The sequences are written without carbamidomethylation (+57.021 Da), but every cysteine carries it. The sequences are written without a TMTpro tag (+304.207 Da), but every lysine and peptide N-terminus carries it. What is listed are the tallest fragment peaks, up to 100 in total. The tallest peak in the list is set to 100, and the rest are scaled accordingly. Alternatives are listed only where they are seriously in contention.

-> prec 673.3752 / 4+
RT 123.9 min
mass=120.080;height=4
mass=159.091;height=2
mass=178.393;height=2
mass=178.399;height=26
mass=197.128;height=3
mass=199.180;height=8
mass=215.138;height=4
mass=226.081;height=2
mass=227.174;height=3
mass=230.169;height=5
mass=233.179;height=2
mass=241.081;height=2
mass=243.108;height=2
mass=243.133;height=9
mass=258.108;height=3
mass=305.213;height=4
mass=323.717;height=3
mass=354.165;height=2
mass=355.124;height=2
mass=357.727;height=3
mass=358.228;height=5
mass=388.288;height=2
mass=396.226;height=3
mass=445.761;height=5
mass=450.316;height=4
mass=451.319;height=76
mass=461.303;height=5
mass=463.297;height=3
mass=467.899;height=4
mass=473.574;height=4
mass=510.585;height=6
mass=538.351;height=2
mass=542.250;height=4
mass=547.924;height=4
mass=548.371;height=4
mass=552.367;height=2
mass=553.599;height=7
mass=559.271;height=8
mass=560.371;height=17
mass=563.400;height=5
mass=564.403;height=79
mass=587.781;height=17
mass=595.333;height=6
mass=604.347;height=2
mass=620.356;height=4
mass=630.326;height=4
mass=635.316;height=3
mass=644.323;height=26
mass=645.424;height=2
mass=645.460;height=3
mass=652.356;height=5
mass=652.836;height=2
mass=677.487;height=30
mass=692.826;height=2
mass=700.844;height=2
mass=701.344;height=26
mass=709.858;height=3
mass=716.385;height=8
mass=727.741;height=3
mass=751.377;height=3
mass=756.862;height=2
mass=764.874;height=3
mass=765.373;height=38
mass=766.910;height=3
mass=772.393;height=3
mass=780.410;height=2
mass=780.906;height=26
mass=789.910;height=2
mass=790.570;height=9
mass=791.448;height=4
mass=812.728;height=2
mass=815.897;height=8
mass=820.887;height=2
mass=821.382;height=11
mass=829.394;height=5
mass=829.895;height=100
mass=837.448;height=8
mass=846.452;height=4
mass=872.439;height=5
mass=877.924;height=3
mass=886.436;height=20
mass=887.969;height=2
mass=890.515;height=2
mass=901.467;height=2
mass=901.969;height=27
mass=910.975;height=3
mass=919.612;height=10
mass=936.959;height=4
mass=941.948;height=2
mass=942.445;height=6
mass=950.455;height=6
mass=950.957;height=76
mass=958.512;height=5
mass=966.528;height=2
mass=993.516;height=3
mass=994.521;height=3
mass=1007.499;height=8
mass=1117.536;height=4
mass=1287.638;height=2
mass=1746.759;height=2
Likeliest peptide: FRNS[+79.9663]VEGLNQEIEIIIK, 0.99
PTMs: phosphorylation on S4
Calculated monoisotopic mass: 2689.4701 Da
Precursor error: +0.6 ppm
Matched intensity: 76%
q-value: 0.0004
From protein: Protein FAM117B (FAM117B, Q6P1L5)
Species: Homo sapiens
Annotated peaks: F immonium 120.080; int II-CO 199.180; int EI-CO 215.138; int II 227.174; int NQ 243.108; int EI 243.133; int QE 258.108; cleaved tag 305.213; b4-H3PO4²⁺ 396.226; b5-H3PO4²⁺ 445.761; y1 451.319; b6²⁺ 559.271; y2 564.403; b7²⁺ 587.781; b8-H3PO4²⁺ 595.333; b8-H2O²⁺ 635.316; b8²⁺ 644.323; b9-H3PO4²⁺ 652.356; y3 677.487; b9-NH3²⁺ 692.826; b9²⁺ 701.344; b10-H3PO4²⁺ 716.385; b10-NH3²⁺ 756.862; b10²⁺ 765.373; b11-H3PO4²⁺ 780.906; y4 790.570; b4-H3PO4 791.448; b11-H2O²⁺ 820.887; b11-NH3²⁺ 821.382; b11²⁺ 829.895; b12-H3PO4²⁺ 837.448; b12-NH3²⁺ 877.924; b12²⁺ 886.436; b5-H3PO4 890.515; b13-H3PO4²⁺ 901.969; y5 919.612; b13-H2O²⁺ 941.948; b13-NH3²⁺ 942.445; b13²⁺ 950.957; b14-H3PO4²⁺ 958.512; b14²⁺ 1007.499; b6 1117.536; b8 1287.638

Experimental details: Species of origin: Homo sapiens. Conditions of this sample: extract: phosphopeptide enrichment (Fe-NTA). Proteins were cut into peptides with trypsin. Which instrument and fragmentation? Orbitrap Fusion Lumos and HCD.